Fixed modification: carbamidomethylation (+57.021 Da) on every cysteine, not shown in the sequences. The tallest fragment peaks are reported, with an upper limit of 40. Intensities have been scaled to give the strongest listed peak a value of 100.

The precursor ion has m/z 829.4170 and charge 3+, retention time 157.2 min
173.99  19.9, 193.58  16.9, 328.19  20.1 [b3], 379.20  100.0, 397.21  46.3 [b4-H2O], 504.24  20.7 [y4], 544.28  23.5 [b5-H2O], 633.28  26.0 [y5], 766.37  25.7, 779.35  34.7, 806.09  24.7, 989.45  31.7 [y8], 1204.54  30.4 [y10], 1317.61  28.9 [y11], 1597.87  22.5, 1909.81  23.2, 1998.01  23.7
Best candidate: [Acetyl]-ALTSFLPAPTQLSQDQLEAEER 0.90
Modified residues: acetylation on the N-terminus
Formula: C108H172N28O39
Calculated monoisotopic mass: 2485.2336 Da
Mass error: -1.8 ppm
Cleavages seen: 6 of 21
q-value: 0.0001
Source protein: SNW domain-containing protein 1 (Snw1, Q9CSN1)
Taxon: Mus musculus
Order not fixed by the main ion series: A1-T3, S4-Q11, S13-Q14, D15-L17, A19-R22

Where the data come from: Sampled organism(s): Mus musculus. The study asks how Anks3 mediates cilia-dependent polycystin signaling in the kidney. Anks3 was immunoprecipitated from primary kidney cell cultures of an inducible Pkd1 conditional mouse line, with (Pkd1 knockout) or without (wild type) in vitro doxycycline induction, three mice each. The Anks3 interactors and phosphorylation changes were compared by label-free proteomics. Recorded for this sample: strain: Pkd1 flox/flox; Pax8rtTA; TetOCre; material: primary kidney cell culture; extract: anti-Anks3 immunoprecipitate, 75 kDa gel band. Proteins were cut into peptides with trypsin. Recorded on Q Exactive Plus.